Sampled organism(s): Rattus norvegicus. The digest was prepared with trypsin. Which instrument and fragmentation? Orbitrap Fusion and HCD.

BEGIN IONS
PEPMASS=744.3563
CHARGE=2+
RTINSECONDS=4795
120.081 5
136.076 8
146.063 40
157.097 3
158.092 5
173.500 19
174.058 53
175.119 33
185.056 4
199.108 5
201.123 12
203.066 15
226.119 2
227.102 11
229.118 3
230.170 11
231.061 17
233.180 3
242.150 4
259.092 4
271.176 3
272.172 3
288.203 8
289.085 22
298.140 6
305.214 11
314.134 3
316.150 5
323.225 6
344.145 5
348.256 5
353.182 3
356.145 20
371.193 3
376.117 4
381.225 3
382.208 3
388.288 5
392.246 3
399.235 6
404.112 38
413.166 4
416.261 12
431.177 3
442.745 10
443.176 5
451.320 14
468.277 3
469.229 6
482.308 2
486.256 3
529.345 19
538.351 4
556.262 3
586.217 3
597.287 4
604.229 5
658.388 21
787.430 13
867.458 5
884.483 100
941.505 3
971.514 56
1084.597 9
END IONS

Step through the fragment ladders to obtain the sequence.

The precursor's neutral mass is 1486.698 Da, given m/z 744.3563 and charge 2+.

The y series goes from the C-terminus, and its starting value is water plus a proton (19.018):
y1 175.119: +156.101 = R
y2 288.203: +113.084 = L/I
y3 416.261: +128.058 = Q
y4 529.345: +113.084 = L/I
y5 658.388: +129.043 = E
y6 787.430: +129.042 = E
y7 884.483: +97.053 = P
y8 971.514: +87.031 = S
y9 1084.597: +113.083 = L/I
Delta mass, final y ion to intact peptide (MH+): 403.11 = an unresolved gap

b ladder (N-terminus first), start = proton (1.007):
b1 174.058: +173.051 = M with the terminal +42.01
b2 289.085: +115.027 = D
b3 404.112: +115.027 = D
b5 604.229: +200.117 = perhaps L/I + S, or T + V (order unknown)

The matched sequence, (+42.01)-MDDLSPEEIQLR, has a theoretical mass of 1486.697 Da. Telling L from I takes more than these masses.

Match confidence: very strong
Ions assigned:
  884.483 y7
  971.514 y8
  174.058 b1
  146.063 a1
  404.112 b3
  175.119 y1
  289.085 b2
  658.388 y5
  356.145 PEE internal
  529.345 y4
  231.061 DD internal
  203.066 DD-CO internal
  787.430 y6
  201.123 LS internal
  416.261 y3
  227.102 PE internal
  442.745 y7++
  1084.597 y9
  288.203 y2
  298.140 DLS-H2O internal
  399.235 y3-NH3
  469.229 PEEI internal
  867.458 y7-NH3
  158.092 y1-NH3
  443.176 SPEE internal
  199.108 PE-CO internal
  316.150 DLS internal
  344.145 DDL internal
  604.229 b5
  242.150 IQ internal
  376.117 a3
  597.287 PEEIQ internal
  259.092 EE internal
  431.177 DDLS internal
  486.256 y8++
  586.217 b5-H2O
  314.134 SPE internal
  353.182 EIQ-H2O internal
  371.193 EIQ internal
  229.118 DL internal
  271.176 y2-NH3